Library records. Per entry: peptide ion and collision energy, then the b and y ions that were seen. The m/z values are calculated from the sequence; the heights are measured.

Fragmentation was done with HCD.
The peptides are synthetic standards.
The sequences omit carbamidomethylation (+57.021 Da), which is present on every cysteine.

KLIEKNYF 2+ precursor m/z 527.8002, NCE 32
166.086 ... 54 = y1+
242.186 ... 35 = b2+
329.150 ... 46 = y2+
355.270 ... 35 = b3+
363.729 ... 8 = b6++
443.193 ... 8 = y3+
445.261 ... 27 = b7++
484.313 ... 31 = b4+
571.287 ... 65 = y4+
612.408 ... 31 = b5+
700.330 ... 58 = y5+
726.451 ... 23 = b6+
813.414 ... 100 = y6+
889.514 ... 15 = b7+
926.498 ... 54 = y7+

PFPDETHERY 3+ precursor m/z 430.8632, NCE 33
182.081 ... 35 = y1+
245.128 ... 17 = b2+
302.646 ... 12 = y4++
338.182 ... 22 = y2+
417.691 ... 7 = y6++
467.225 ... 26 = y3+
475.204 ... 14 = y7++
523.731 ... 100 = y8++
597.265 ... 9 = y9++
604.284 ... 45 = y4+
705.331 ... 42 = y5+
834.374 ... 50 = y6+
949.401 ... 88 = y7+
1046.454 ... 11 = y8+

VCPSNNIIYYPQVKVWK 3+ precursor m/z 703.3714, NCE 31
147.113 ... 11 = y1+
260.106 ... 96 = b2+
333.192 ... 32 = y2+
432.261 ... 13 = y3+
442.771 ... 34 = y7++
444.191 ... 1 = b4+
524.303 ... 6 = y8++
558.234 ... 3 = b5+
560.355 ... 24 = y4+
605.835 ... 2 = y9++
659.424 ... 14 = y5+
662.377 ... 4 = y10++
672.277 ... 20 = b6+
785.361 ... 20 = b7+
787.482 ... 6 = y6+
832.962 ... 3 = y13++
876.478 ... 4 = y14++
884.535 ... 100 = y7+
898.445 ... 5 = b8+
925.004 ... 42 = y15++
1005.019 ... 1 = y16++
1047.599 ... 34 = y8+
1061.508 ... 2 = b9+
1210.662 ... 50 = y9+
1323.746 ... 42 = y10+
1436.830 ... 4 = y11+
1550.873 ... 2 = y12+
1751.948 ... 2 = y14+

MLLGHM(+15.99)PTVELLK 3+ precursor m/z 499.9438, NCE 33
147.113 ... 46 = y1+
245.132 ... 52 = b2+
260.197 ... 30 = y2+
276.652 ... 2 = b5++
350.169 ... 2 = b6++
358.216 ... 2 = b3+
373.281 ... 18 = y3+
400.250 ... 6 = y7++
473.768 ... 4 = y8++
498.754 ... 1 = b9++
502.324 ... 13 = y4+
542.297 ... 61 = y9++
552.296 ... 3 = b5+
570.808 ... 49 = y10++
601.392 ... 8 = y5+
627.350 ... 82 = y11++
683.892 ... 40 = y12++
699.332 ... 2 = b6+
702.440 ... 6 = y6+
799.492 ... 100 = y7+
946.528 ... 23 = y8+
996.501 ... 2 = b9+
1083.587 ... 1 = y9+
1125.543 ... 2 = b10+
1140.608 ... 3 = y10+

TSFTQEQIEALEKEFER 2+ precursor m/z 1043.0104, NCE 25
175.119 ... 31 = y1+
189.087 ... 8 = b2+
304.162 ... 12 = y2+
336.155 ... 12 = b3+
437.203 ... 19 = b4+
451.230 ... 37 = y3+
565.262 ... 17 = b5+
580.273 ... 34 = y4+
694.304 ... 25 = b6+
696.362 ... 7 = y11++
708.367 ... 53 = y5+
760.883 ... 10 = y12++
822.363 ... 25 = b7+
824.912 ... 29 = y13++
837.410 ... 51 = y6+
875.436 ... 61 = y14++
935.447 ... 29 = b8+
948.971 ... 53 = y15++
950.494 ... 39 = y7+
992.487 ... 8 = y16++
1021.531 ... 85 = y8+
1064.490 ... 15 = b9+
1135.527 ... 14 = b10+
1150.574 ... 100 = y9+
1248.611 ... 8 = b11+
1263.658 ... 53 = y10+
1377.653 ... 8 = b12+
1391.717 ... 42 = y11+
1505.748 ... 3 = b13+
1520.759 ... 41 = y12+
1634.791 ... 8 = b14+
1648.818 ... 14 = y13+
1749.865 ... 5 = y14+
1910.902 ... 8 = b16+

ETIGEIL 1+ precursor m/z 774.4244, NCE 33
132.102 ... 18 = y1+
231.098 ... 74 = b2+
245.186 ... 68 = y2+
344.182 ... 24 = b3+
401.203 ... 71 = b4+
530.246 ... 100 = b5+
643.330 ... 21 = b6+

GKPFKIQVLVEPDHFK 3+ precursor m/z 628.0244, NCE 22
147.113 ... 5 = y1+
186.124 ... 44 = b2+
294.181 ... 3 = y2+
431.240 ... 3 = y3+
449.779 ... 3 = b8++
492.761 ... 2 = y8++
506.321 ... 8 = b9++
555.855 ... 7 = b10++
620.377 ... 6 = b11++
643.320 ... 15 = y5+
726.914 ... 4 = y12++
772.362 ... 10 = y6+
800.448 ... 3 = y13++
848.975 ... 100 = y14++
871.431 ... 12 = y7+
898.551 ... 2 = b8+
984.515 ... 5 = y8+
1083.583 ... 2 = y9+
1211.642 ... 2 = y10+

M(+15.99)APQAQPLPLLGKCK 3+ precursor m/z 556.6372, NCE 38
147.113 ... 7 = y1+
219.080 ... 24 = b2+
303.176 ... 1 = y5++
307.143 ... 37 = y2+
316.133 ... 3 = b3+
408.244 ... 17 = y7++
435.238 ... 11 = y3+
444.191 ... 25 = b4+
492.260 ... 46 = y4+
513.312 ... 2 = y9++
515.228 ... 25 = b5+
605.344 ... 41 = y5+
643.287 ... 46 = b6+
718.428 ... 14 = y6+
740.340 ... 3 = b7+
815.481 ... 100 = y7+
853.424 ... 2 = b8+
928.565 ... 3 = y8+
1025.618 ... 23 = y9+
1224.713 ... 4 = y11+

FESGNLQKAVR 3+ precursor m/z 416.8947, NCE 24
175.119 ... 3 = y1+
274.187 ... 2 = y2+
277.118 ... 11 = b2+
345.224 ... 6 = y3+
357.735 ... 2 = y6++
414.756 ... 3 = y7++
443.267 ... 8 = y8++
473.319 ... 7 = y4+
486.783 ... 100 = y9++
551.304 ... 33 = y10++
601.378 ... 7 = y5+
714.462 ... 2 = y6+

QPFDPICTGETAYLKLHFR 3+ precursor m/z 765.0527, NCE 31
175.119 ... 31 = y1+
226.119 ... 6 = b2+
322.187 ... 16 = y2+
407.258 ... 17 = y6++
459.246 ... 44 = y3+
488.790 ... 13 = y7++
524.309 ... 4 = y8++
572.330 ... 51 = y4+
574.832 ... 20 = y9++
667.864 ... 13 = y11++
698.351 ... 4 = b6+
700.425 ... 56 = y5+
718.388 ... 31 = y12++
798.404 ... 100 = y13++
813.509 ... 39 = y6+
854.946 ... 23 = y14++
903.472 ... 99 = y15++
960.985 ... 6 = y16++
976.573 ... 33 = y7+
1034.520 ... 7 = y17++
1047.610 ... 23 = y8+
1148.657 ... 20 = y9+
1334.722 ... 7 = y11+
1435.769 ... 4 = y12+

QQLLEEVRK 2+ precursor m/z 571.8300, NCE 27
147.113 ... 20 = y1+
257.124 ... 47 = b2+
303.214 ... 14 = y2+
370.208 ... 14 = b3+
387.229 ... 14 = y6++
402.282 ... 29 = y3+
443.771 ... 22 = y7++
483.293 ... 6 = b4+
498.777 ... 65 = b8++
507.801 ... 16 = y8++
531.325 ... 31 = y4+
660.367 ... 92 = y5+
773.452 ... 82 = y6+
840.446 ... 24 = b7+
886.536 ... 100 = y7+
1014.594 ... 8 = y8+

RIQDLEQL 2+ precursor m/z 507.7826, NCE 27
132.102 ... 17 = y1+
257.143 ... 2 = b4++
260.160 ... 12 = y2+
270.192 ... 3 = b2+
313.685 ... 6 = b5++
378.206 ... 9 = b6++
389.203 ... 1 = y3+
398.251 ... 14 = b3+
513.278 ... 49 = b4+
626.362 ... 69 = b5+
755.405 ... 100 = b6+
883.463 ... 38 = b7+

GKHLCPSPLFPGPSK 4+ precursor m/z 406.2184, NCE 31
147.113 ... 19 = y1+
166.102 ... 1 = y3++
186.124 ... 3 = b2+
234.145 ... 10 = y2+
243.140 ... 50 = y5++
260.799 ... 1 = b7+++
316.674 ... 3 = y6++
323.183 ... 2 = b3+
331.198 ... 35 = y3+
347.179 ... 14 = b6++
388.219 ... 51 = y4+
390.695 ... 30 = b7++
436.267 ... 4 = b4+
439.221 ... 47 = b8++
485.272 ... 100 = y5+
495.763 ... 22 = b9++
569.297 ... 3 = b10++
596.297 ... 9 = b5+
632.340 ... 7 = y6+
693.350 ... 7 = b6+
780.382 ... 11 = b7+
877.435 ... 1 = b8+
990.519 ... 5 = b9+